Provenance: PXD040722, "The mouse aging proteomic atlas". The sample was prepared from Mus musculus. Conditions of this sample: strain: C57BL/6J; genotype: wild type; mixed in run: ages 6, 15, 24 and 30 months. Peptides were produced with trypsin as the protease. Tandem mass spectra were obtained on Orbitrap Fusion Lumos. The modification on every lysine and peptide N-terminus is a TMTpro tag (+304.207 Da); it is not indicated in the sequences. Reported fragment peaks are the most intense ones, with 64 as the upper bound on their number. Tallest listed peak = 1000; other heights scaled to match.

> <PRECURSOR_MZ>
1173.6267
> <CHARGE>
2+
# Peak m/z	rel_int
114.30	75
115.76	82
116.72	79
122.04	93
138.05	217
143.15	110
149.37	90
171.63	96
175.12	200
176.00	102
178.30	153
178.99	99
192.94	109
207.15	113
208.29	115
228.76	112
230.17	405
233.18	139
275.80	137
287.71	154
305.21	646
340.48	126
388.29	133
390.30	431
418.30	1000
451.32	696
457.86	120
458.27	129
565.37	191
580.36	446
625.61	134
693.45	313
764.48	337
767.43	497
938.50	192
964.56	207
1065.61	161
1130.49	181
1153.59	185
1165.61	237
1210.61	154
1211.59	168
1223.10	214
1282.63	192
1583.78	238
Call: LFSDGNSQGATAEAIEK
Conf.: confident, 99%
Elemental formula: C89[13C]14H166N22[15N]4O35
Precursor mass error: +1.2 ppm
Intensity explained: 55%
Bond coverage: 12 of 16
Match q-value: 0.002
Peptide ends: one end was not made by the enzyme
Labelled peaks: y(1)+ = 451.32, y(2)+ = 580.36, y(3)+ = 693.45, y(4)+ = 764.48, y(6)+ = 964.56, y(7)+ = 1065.61, b(1)+ = 418.30, b(2)+ = 565.37, b(4)+ = 767.43, b(6)+ = 938.50, b(8)+ = 1153.59, b(9)+ = 1210.61, a(1)+ = 390.30, intact tag = 305.21